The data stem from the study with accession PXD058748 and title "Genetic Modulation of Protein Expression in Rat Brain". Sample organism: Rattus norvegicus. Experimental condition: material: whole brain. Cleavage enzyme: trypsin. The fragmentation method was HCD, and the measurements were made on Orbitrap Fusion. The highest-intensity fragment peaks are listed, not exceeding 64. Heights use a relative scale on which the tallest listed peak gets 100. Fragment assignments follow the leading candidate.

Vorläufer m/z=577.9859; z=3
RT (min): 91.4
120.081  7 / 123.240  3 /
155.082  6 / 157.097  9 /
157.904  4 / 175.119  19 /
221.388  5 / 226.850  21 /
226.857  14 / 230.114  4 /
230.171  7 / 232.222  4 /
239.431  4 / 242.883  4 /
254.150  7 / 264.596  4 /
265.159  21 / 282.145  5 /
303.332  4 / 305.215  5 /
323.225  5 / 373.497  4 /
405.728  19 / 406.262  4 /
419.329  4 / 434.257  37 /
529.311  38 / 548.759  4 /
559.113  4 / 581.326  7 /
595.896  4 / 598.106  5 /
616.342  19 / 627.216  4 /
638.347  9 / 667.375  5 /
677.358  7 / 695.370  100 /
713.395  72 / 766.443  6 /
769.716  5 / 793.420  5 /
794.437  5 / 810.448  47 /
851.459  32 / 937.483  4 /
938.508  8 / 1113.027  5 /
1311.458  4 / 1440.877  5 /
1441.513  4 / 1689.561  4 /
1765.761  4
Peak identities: 695.370 (b4); 713.395 (y7); 810.448 (y8); 529.311 (y5); 434.257 (b1); 851.459 (b6); 265.159 (y5^2); 405.728 (y8^2); 616.342 (y6); 175.119 (y1); 638.347 (b3); 157.097 (int(GV)); 938.508 (y10); 677.358 (b4-H2O); 120.081 (immonium F); 581.326 (b2); 254.150 (int(PGV)); 766.443 (a5); 155.082 (int(PG)); 282.145 (int(PPS)); 794.437 (b5); 793.420 (y8-NH3); 667.375 (a4); 305.215 (cleaved tag); 406.262 (a1)
Peptide call: (tmtpro)-EFGGVGAPPSPGVTR
P(correct): 99%
Could also be: none
Molecular formula: C71[13C]7H123N19[15N]2O23
Monoisotopic mass: 1730.9276 Da
Explained intensity: 77%
Bonds covered: 11 of 14
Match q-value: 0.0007
Protein match: Synaptojanin-1 (Synj1, Q62910)
Protein positions: 1138-1152
Taxon: Rattus norvegicus
Measured neutral mass: 1730.936 Da